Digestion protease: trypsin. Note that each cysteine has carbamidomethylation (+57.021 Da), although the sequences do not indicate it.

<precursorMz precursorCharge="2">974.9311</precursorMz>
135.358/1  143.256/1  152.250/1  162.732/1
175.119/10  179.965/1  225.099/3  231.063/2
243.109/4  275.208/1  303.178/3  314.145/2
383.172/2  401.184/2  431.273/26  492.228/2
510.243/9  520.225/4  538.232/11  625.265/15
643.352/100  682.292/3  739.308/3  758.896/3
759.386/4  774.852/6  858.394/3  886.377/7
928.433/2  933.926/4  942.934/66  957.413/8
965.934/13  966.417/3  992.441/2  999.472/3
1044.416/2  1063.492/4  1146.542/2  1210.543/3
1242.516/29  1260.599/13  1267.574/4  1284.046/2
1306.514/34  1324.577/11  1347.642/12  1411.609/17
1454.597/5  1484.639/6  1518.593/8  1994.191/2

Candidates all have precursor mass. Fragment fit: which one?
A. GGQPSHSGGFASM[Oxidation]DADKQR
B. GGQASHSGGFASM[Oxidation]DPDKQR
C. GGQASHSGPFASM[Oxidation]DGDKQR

Answer: B
Matched ions (b and y): 8 for A, 22 for B and 14 for C.

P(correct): 0.99
Assigned peaks:
ion	m/z
y1	175.12
y2	303.18
y3	431.27
y5	643.35
y8	992.44
y9	1063.49
y10	1210.54
y11	1267.57
y12	1324.58
y13	1411.61
y14^2	774.85
b3	243.11
b4	314.15
b5	401.18
b6	538.23
b7	625.27
b8	682.29
b9	739.31
b10	886.38
b11	957.41
b14	1306.51
b16	1518.59
y12-64	1260.60
b3-18	225.10
b5-18	383.17
b6-18	520.23
b14-64	1242.52
b16-64	1454.60
a6	510.24
precursor-64^2	942.93
precursor-18^2	965.93
precursor-17^2	966.42